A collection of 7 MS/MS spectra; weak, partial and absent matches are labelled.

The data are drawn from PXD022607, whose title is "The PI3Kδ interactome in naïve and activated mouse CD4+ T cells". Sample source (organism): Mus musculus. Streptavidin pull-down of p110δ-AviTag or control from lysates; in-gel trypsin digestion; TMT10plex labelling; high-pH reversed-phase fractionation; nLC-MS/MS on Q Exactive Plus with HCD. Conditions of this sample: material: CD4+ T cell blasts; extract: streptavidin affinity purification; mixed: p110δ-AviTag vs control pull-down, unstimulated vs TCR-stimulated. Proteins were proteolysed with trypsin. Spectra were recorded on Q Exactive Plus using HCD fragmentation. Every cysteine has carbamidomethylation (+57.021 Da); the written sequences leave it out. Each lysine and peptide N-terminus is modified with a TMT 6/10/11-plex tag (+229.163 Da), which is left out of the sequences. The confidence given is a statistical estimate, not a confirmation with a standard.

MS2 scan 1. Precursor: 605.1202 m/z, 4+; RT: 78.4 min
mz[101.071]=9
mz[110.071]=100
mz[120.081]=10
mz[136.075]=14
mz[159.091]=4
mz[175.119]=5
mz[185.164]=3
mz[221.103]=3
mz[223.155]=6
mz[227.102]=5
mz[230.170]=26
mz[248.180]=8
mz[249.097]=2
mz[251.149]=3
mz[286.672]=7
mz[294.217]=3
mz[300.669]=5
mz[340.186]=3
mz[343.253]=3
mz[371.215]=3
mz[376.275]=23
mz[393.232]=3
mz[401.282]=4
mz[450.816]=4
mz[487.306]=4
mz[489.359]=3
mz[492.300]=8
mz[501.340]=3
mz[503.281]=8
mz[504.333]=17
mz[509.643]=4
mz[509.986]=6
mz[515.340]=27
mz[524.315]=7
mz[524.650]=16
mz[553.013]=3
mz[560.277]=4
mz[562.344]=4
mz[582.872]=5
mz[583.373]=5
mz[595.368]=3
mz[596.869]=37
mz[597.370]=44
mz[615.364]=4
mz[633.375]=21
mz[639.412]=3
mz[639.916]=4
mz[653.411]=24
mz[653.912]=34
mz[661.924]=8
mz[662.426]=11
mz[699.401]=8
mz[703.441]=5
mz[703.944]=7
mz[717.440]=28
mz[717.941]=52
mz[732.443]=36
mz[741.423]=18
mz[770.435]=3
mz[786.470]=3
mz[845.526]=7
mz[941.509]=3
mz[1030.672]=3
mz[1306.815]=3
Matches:
1) KITVEYLQHIVEQK selected as M+2 0.99
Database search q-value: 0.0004
Residues the ladder does not order: I2-T3
Explained peaks:
* 101.071 = imm(Q)
* 110.071 = imm(H)
* 136.075 = imm(Y)
* 223.155 = int(HI-CO)
* 230.170 = whole tag
* 251.149 = int(HI)
* 294.217 = b(1)^2+
* 376.275 = y(1)
* 401.282 = b(3)^2+
* 450.816 = b(4)^2+
* 487.306 = y(2)-NH3
* 504.333 = y(2)
* 515.340 = b(5)^2+
* 524.315 = b(9)^3+
* 524.650 = b(9)^3+ isotope
* 596.869 = b(6)^2+
* 597.370 = b(6)^2+ isotope
* 615.364 = y(3)-H2O
* 633.375 = y(3)
* 653.411 = b(7)^2+
* 653.912 = b(7)^2+ isotope
* 717.440 = b(8)^2+
* 717.941 = b(8)^2+ isotope
* 732.443 = y(4)
* 845.526 = y(5)

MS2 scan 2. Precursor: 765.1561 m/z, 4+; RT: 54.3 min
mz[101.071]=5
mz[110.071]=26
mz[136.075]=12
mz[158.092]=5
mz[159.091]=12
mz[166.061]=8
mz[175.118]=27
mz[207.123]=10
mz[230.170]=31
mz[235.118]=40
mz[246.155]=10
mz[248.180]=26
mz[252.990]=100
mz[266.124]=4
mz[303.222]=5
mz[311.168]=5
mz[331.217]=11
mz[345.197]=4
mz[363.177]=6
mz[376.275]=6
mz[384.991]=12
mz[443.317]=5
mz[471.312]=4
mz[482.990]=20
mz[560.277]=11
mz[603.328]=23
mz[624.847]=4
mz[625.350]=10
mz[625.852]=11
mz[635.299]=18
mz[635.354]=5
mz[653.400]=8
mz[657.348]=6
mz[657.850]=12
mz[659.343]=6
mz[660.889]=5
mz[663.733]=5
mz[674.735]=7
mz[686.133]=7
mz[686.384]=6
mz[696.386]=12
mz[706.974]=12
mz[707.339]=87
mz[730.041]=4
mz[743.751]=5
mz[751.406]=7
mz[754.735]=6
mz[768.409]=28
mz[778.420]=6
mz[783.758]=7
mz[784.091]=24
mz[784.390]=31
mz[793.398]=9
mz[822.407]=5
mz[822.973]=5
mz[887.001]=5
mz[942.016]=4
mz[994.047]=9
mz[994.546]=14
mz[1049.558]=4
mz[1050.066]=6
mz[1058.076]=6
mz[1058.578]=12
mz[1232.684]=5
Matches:
1) TSSSDPHQSQQAQLVQATAN[+0.9840]KVDR selected as M+2 0.20
2) TSSSDPHQSQQAQLVQ[+0.9840]ATANKVDR selected as M+2 0.15
3) TSSSDPHQSQQAQLVQATANKVDR selected as M+3 0.10
4) TPSQVEPLNTEIM[+15.9949]RLFPQAARQER selected as M+1 0.05
Explained peaks (first sequence):
* 101.071 = imm(Q)
* 110.071 = imm(H)
* 158.092 = y(1)-NH3
* 175.118 = y(1)
* 230.170 = whole tag
* 303.222 = a(1)
* 331.217 = b(1)
* 345.197 = y(7)^3+
* 363.177 = int(PHQ)
* 707.339 = b(5)
* 751.406 = y(18)^3+
* 783.758 = y(19)^3+
* 784.091 = y(19)^3+ isotope
* 942.016 = y(15)-NH3^2+
* 994.047 = y(16)^2+
* 994.546 = y(16)^2+ isotope
* 1049.558 = y(17)-NH3^2+
* 1050.066 = y(17)-NH3^2+ isotope
* 1058.076 = y(17)^2+
* 1058.578 = y(17)^2+ isotope
* 1232.684 = y(9)

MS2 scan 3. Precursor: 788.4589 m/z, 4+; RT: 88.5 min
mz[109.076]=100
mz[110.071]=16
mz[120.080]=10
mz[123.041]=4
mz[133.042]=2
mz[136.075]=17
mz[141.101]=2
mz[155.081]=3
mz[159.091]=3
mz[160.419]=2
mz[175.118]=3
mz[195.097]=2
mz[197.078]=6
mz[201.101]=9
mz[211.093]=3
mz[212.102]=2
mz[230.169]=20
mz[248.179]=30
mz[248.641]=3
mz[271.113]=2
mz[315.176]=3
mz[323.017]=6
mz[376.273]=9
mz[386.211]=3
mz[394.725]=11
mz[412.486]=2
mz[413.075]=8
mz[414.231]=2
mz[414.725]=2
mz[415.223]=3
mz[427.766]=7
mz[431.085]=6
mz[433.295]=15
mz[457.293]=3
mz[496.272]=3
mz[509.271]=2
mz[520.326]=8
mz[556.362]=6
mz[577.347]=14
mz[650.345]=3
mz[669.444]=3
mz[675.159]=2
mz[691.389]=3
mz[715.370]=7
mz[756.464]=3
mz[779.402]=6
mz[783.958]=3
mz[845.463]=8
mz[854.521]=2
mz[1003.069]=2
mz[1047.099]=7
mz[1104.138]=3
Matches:
1) VQVLQGLTFTLHPGTVTALVGPNGSGK selected as M+1 0.99
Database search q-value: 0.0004
Residues the ladder does not order: V1-Q2, Q5-G6, L7-H12, P13-A18, L19-V20
Explained peaks:
* 110.071 = imm(H)
* 120.080 = imm(F)
* 230.169 = whole tag
* 376.273 = y(1)
* 386.211 = y(6)-NH3^2+
* 394.725 = y(6)^2+
* 414.231 = y(7)-H2O^2+
* 414.725 = y(7)-NH3^2+
* 415.223 = y(7)-NH3^2+ isotope
* 433.295 = y(2)
* 457.293 = b(2)
* 520.326 = y(3)
* 556.362 = b(3)
* 577.347 = y(4)
* 669.444 = b(4)
* 691.389 = y(5)
* 783.958 = b(12)^2+
* 845.463 = y(7)
* 854.521 = b(6)
* 1003.069 = b(17)-NH3^2+
* 1047.099 = b(18)^2+

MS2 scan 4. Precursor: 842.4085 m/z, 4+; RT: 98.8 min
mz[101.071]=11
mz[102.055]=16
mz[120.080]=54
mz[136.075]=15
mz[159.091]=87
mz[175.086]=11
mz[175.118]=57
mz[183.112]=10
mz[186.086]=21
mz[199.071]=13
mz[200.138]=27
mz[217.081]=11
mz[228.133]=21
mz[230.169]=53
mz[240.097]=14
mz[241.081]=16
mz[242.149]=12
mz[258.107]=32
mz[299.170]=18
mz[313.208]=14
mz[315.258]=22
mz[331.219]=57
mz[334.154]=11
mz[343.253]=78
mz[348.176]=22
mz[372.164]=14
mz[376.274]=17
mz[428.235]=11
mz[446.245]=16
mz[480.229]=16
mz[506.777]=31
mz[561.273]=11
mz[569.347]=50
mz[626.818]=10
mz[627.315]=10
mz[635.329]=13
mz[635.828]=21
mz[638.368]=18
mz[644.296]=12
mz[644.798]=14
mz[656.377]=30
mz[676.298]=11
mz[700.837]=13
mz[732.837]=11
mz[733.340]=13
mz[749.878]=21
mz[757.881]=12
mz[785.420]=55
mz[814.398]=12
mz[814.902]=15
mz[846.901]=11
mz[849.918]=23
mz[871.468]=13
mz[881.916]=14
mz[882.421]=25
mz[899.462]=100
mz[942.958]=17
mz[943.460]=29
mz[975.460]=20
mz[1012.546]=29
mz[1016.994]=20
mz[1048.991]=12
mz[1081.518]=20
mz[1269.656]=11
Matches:
1) LPESENLQEFWAN[+0.9840]LIGGVDM[+15.9949]VTDDDRR selected as M+1 0.85
2) LPESENLQEFWANLIGGVDM[+15.9949]VTDDDRR selected as M+2 0.05
Either deamidation, or the instrument picked a heavier isotope.
Residues the ladder does not order: P2-E3, Q8-E9, F10-A12, N13-L14, I15-T22
Explained peaks (first sequence):
* 101.071 = imm(Q)
* 102.055 = imm(E)
* 120.080 = imm(F)
* 159.091 = imm(W)
* 175.118 = y(1)
* 199.071 = int(ES-H2O)
* 200.138 = int(NL-CO)
* 217.081 = int(ES)
* 228.133 = int(NL)
* 230.169 = whole tag
* 240.097 = int(QE-H2O)
* 242.149 = int(LQ)
* 258.107 = int(QE)
* 313.208 = y(2)-H2O
* 315.258 = a(1)
* 331.219 = y(2)
* 334.154 = int(FW)
* 343.253 = b(1)
* 428.235 = y(3)-H2O
* 446.245 = y(3)
* 561.273 = y(4)
* 569.347 = b(3)
* 638.368 = b(4)-H2O
* 656.377 = b(4)
* 676.298 = y(5)
* 700.837 = y(13)-CH4SO^2+
* 732.837 = y(13)^2+
* 733.340 = y(13)^2+ isotope
* 785.420 = b(5)
* 846.901 = y(15)^2+
* 871.468 = a(6)
* 899.462 = b(6)
* 1012.546 = b(7)
* 1048.991 = y(18)^2+
* 1269.656 = b(9)

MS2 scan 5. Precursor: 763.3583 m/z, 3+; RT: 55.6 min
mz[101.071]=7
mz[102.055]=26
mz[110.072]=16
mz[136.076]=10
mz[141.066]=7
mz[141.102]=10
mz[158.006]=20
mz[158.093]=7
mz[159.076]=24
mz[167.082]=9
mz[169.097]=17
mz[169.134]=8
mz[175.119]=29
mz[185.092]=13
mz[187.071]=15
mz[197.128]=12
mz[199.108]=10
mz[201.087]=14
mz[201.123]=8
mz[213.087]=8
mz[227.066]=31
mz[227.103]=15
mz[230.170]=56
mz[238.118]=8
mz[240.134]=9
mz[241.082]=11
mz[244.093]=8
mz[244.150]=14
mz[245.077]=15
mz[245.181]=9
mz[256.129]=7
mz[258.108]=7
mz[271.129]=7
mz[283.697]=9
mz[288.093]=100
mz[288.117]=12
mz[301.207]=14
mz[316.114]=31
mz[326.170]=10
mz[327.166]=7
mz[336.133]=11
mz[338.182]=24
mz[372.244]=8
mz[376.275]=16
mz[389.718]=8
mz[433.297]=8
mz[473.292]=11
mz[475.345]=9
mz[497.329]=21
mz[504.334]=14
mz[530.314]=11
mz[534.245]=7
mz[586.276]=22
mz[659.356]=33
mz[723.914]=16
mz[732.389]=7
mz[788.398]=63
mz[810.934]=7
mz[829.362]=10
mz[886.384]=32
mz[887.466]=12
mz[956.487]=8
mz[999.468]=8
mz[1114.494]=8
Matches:
1) AATGEEVSAEDLGGADLHCR[+0.9840] 0.85
Precursor error: -2.6 ppm
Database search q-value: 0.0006
Residues the ladder does not order: S8-E10, G14-D16, L17-H18, C19-R20
Explained peaks:
* 102.055 = imm(E)
* 110.072 = imm(H)
* 158.093 = y(1)-H2O
* 159.076 = y(1)-NH3
* 230.170 = whole tag
* 244.093 = int(GAD)
* 288.117 = int(TGE)
* 301.207 = b(1)
* 316.114 = int(GEE)
* 336.133 = y(2)
* 372.244 = b(2)
* 473.292 = b(3)
* 530.314 = b(4)
* 586.276 = y(4)
* 659.356 = b(5)
* 788.398 = b(6)
* 829.362 = y(7)
* 886.384 = y(8)
* 887.466 = b(7)
* 956.487 = b(8)-H2O
* 999.468 = y(9)
* 1114.494 = y(10)

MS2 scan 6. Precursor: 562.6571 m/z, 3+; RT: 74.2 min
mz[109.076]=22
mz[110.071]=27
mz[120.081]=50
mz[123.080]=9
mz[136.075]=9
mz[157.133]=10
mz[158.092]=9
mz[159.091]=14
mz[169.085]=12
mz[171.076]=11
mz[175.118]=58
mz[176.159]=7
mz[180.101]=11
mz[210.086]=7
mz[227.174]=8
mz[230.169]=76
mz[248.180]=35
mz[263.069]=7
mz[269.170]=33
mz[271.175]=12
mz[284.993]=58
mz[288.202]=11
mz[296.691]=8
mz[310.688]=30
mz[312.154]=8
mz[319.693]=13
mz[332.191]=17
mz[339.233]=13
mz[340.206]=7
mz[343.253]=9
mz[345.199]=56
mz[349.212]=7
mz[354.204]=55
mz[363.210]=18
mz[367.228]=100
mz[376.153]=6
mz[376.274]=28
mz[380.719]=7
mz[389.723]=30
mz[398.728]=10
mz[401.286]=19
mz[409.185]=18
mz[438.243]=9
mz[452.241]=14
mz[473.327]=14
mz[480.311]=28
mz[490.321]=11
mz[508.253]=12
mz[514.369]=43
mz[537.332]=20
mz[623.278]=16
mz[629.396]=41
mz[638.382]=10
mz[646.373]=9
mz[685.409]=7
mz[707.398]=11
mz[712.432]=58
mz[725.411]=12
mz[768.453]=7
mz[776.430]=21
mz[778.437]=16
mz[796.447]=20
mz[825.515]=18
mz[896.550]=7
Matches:
1) HIGTSAIM[+15.9949]DLLLR selected as M+1 0.95
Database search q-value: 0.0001
Residues the ladder does not order: none
Explained peaks:
* 110.071 = imm(H)
* 158.092 = y(1)-NH3
* 175.118 = y(1)
* 227.174 = int(LL)
* 230.169 = whole tag
* 263.069 = int(M[+15.9949]D)
* 269.170 = b(3)^2+
* 271.175 = y(2)-NH3
* 288.202 = y(2)
* 310.688 = b(4)-H2O^2+
* 319.693 = b(4)^2+
* 339.233 = a(1)
* 354.204 = b(5)-H2O^2+
* 363.210 = b(5)^2+
* 367.228 = b(1)
* 376.153 = int(IM[+15.9949]D)
* 389.723 = b(6)-H2O^2+
* 398.728 = b(6)^2+
* 401.286 = y(3)
* 480.311 = b(2)
* 514.369 = y(4)
* 537.332 = b(3)
* 629.396 = y(5)
* 638.382 = b(4)
* 707.398 = b(5)-H2O
* 712.432 = y(6)-CH4SO
* 725.411 = b(5)
* 768.453 = a(6)
* 776.430 = y(6)
* 778.437 = b(6)-H2O
* 796.447 = b(6)
* 825.515 = y(7)-CH4SO
* 896.550 = y(8)-CH4SO

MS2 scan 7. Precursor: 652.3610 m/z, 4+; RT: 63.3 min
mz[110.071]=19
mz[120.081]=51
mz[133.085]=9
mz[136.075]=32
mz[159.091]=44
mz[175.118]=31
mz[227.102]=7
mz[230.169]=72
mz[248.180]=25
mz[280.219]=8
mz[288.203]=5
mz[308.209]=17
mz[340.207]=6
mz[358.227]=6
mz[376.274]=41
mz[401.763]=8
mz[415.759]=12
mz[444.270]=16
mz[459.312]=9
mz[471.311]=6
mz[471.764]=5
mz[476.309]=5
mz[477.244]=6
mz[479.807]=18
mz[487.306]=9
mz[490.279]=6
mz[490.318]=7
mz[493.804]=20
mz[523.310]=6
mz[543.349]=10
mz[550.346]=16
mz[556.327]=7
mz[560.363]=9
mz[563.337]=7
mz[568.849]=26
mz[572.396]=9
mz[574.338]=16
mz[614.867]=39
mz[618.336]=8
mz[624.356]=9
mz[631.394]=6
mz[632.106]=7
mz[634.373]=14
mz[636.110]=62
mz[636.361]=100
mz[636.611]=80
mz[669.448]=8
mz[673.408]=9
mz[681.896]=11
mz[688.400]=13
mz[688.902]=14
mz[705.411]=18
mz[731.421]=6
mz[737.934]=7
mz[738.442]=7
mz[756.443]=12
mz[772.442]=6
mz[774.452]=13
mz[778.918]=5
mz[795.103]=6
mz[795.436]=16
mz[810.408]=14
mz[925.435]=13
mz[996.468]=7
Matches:
1) KNEGVIEFVSYSDM[+15.9949]KR selected as M+1 0.99
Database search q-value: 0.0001
Residues the ladder does not order: K1-E3, S10-D13, M14-K15
Explained peaks:
* 120.081 = imm(F)
* 136.075 = imm(Y)
* 175.118 = y(1)
* 230.169 = whole tag
* 308.209 = y(3)-CH4SO^2+
* 340.207 = y(3)^2+
* 415.759 = b(3)^2+
* 444.270 = b(4)^2+
* 493.804 = b(5)^2+
* 550.346 = b(6)^2+
* 614.867 = b(7)^2+
* 636.110 = parent-CH4SO^4+
* 636.361 = parent-CH4SO^4+ isotope
* 636.611 = parent-CH4SO^4+ 2nd isotope
* 688.400 = b(8)^2+
* 688.902 = b(8)^2+ isotope
* 737.934 = b(9)^2+
* 738.442 = b(9)^2+ isotope
* 772.442 = b(10)-H2O^2+
* 810.408 = y(11)^2+